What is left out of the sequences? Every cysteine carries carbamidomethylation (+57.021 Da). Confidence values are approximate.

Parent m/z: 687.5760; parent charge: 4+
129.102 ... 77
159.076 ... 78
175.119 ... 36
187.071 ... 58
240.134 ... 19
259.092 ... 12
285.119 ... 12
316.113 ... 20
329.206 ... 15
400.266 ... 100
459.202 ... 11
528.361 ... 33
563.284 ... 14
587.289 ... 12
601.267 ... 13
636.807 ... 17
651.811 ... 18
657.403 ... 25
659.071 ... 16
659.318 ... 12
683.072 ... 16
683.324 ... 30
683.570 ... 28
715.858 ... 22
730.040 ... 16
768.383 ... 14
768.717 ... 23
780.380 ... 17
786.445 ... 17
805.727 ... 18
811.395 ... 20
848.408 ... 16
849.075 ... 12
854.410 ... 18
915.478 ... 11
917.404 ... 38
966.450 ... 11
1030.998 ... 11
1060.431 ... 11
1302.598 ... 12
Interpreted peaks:
175.119  y1
400.266  y3
528.361  y4
657.403  y5
329.206  y5^2
786.445  y6
587.289  y9^2
651.811  y10^2
715.858  y11^2
780.380  y12^2
563.284  y13^3
730.040  y17^3
768.383  y18^3
811.395  y19^3
854.410  y20^3
187.071  b2
316.113  b3
1060.431  b9
159.076  a2
683.072  precursor-H2O^4
683.324  precursor-NH3^4
259.092  int. EE
683.570  precursor-NH3^4 M+1
768.717  y18^3 M+1
Rank 1: DAEEN[+0.9840]KKEDKEKEEEEEEKPKR, secure
Modified residues: deamidation on N5 | Elemental formula: C112H183N31O49 | Theoretical neutral mass: 2746.2781 Da | Mass error: -1.2 ppm | Taxon: Homo sapiens | Observed mass: 2746.275 Da

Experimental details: The specimen is from Homo sapiens. Experimental condition: clinical group: histologically normal; time: adult; material: urinary bladder; extract: basic reversed-phase peptide fractionation; method: basic reversed-phase fractionation, LTQ Orbitrap Elite; fraction: 07. Digestion protease: trypsin. Method used for fragmentation: HCD.